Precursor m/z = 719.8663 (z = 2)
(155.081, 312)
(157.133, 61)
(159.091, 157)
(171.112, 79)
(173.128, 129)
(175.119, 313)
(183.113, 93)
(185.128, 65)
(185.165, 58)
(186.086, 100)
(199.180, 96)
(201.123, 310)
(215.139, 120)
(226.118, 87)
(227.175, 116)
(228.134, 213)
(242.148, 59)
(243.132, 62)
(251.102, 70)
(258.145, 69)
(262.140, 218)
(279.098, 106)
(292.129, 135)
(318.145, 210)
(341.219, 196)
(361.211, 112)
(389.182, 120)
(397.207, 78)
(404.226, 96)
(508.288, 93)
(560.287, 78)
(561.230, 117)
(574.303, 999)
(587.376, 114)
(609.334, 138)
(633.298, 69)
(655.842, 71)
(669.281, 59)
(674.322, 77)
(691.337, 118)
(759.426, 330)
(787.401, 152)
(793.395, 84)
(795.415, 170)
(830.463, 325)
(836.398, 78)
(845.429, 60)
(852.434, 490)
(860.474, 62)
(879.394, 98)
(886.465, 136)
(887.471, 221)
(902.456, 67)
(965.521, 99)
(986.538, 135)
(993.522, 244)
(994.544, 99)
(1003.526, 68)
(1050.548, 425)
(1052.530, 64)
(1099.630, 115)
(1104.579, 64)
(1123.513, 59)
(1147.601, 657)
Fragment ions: 262.140 -> y_2+; 292.129 -> b_3+; 318.145 -> YPG internal; 361.211 -> y_3+; 389.182 -> b_4+; 561.230 -> PGYAGD internal; 574.303 -> y_11++; 587.376 -> y_5+; 655.842 -> y_12++; 759.426 -> y_7+; 830.463 -> y_8+; 993.522 -> y_9+; 1050.548 -> y_10+; 1147.601 -> y_11+
Putative peptide: GAYPGYAGDLLVDK 0.99
PTMs: none
Mass error: +2.8 ppm
Explained intensity: 40%
Bonds covered: 9 of 13
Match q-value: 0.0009
Order not fixed by the main ion series: G1-A2, G8-D9, D13-K14
Apparently also in the isolation window: LNILVNNVGTNIR, charge 2, m/z 720.42; its peaks: 175.119 -> y_1+; 228.134 -> b_2+; 341.219 -> b_3+; 887.471 -> y_8+; 986.538 -> y_9+; 1099.630 -> y_10+

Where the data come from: Sample species: Nicotiana benthamiana. Sample conditions: material: leaf; treatment: biotin labelling; time: 30 min; extract: streptavidin enrichment of biotinylated proteins. Peptides were generated by digestion with trypsin. The mass spectrometer used was Q Exactive, with HCD as the fragmentation method.